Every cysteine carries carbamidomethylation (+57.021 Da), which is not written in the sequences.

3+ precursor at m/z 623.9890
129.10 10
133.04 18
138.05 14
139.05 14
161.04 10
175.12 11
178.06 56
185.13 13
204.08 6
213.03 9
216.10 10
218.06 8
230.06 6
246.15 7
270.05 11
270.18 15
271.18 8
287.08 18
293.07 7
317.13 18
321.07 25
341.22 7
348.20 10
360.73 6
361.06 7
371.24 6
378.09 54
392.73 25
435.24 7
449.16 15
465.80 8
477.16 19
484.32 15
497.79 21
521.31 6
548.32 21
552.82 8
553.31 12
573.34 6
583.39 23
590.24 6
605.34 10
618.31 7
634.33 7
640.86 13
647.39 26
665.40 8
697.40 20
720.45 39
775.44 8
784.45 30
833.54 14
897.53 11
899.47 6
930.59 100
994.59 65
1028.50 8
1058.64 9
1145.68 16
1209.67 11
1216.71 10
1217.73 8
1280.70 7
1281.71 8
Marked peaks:
175.12,y1
435.24,y3
548.32,y4
647.39,y5
784.45,y6
392.73,y6++
897.53,y7
994.59,y8
497.79,y8++
1209.67,y10
605.34,y10++
1280.70,y11
640.86,y11++
697.40,y12++
775.44,y14++
321.07,b2
378.09,b3
477.16,b4
590.24,b5
271.18,y2-NH3
371.24,y3-CH4SO
484.32,y4-CH4SO
583.39,y5-CH4SO
720.45,y6-CH4SO
360.73,y6-CH4SO++
833.54,y7-CH4SO
930.59,y8-CH4SO
465.80,y8-CH4SO++
1058.64,y9-CH4SO
553.31,y9-NH3++
1145.68,y10-CH4SO
573.34,y10-CH4SO++
1216.71,y11-CH4SO
665.40,y12-CH4SO++
133.04,a1
293.07,a2
449.16,a4
618.31,parent-NH3+++
185.13,int. LA
216.10,int. SQ
218.06,int. CG
270.18,int. GVL
317.13,int. CGV
341.22,int. GVLA
348.20,int. PLH
1281.71,y11 13C
Assignment: CCGVLASQPLHVIM[+15.9949]IR
Probability correct: 0.99
Close rivals: none close
PTMs: oxidation on M14; Chemical formula: C79H136N24O22S3; Monoisotopic mass: 1868.9423 Da; Backbone bonds with an ion: 12 of 15; From protein: MTCH (MEDL_12121, A0A8S3QQS7); Protein positions: 132-147; Protein's organism: Mytilus edulis; Residues the ladder does not order: S7-Q8, M14-I15

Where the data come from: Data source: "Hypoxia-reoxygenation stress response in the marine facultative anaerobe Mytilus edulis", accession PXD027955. The sample was prepared from Mytilus edulis. Recorded for this sample: material: digestive gland mitochondria; extract: phosphoprotein enrichment; treatment: hypoxia-reoxygenation (10 min anoxia, 15 min reoxygenation). Protein digestion was performed with trypsin. The measurements were made on Q Exactive.